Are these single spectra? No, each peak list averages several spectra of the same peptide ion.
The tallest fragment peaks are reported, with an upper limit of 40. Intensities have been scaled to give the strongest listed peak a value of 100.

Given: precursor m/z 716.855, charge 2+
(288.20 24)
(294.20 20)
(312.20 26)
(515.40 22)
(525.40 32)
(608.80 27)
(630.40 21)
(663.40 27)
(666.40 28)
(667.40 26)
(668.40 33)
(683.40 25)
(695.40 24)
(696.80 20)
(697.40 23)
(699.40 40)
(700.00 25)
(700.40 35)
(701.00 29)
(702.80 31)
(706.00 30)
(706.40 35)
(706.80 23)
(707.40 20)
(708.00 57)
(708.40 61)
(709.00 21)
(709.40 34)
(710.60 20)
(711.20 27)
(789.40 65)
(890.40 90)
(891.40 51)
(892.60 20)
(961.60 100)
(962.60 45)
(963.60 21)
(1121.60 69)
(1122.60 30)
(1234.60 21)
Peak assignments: {"y2": 288.20, "b3-H2O": 294.20, "b3": 312.20, "y4": 515.40, "b5-H2O": 525.40, "y11^2": 666.40, "p-H2O^2": 708.00, "y6": 789.40, "y7": 890.40, "y7 iso1": 891.40, "y8": 961.60, "y8 iso1": 962.60, "y9": 1121.60, "y9 iso1": 1122.60, "y10": 1234.60}
Sequences that fit:
  TPLC(+57.02)ATC(+57.02)NNIIR	99%
Chemical formula: C58H101N19O19S2; Theoretical neutral mass: 1431.6963 Da; Bonds covered: 8 of 11; Order taken from the database: C7-N8, N9-I10, I11-R12

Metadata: Taxon: Danio rerio. The fragmentation method was CID. Fragments were measured at unit resolution, so match them within 0.5 m/z.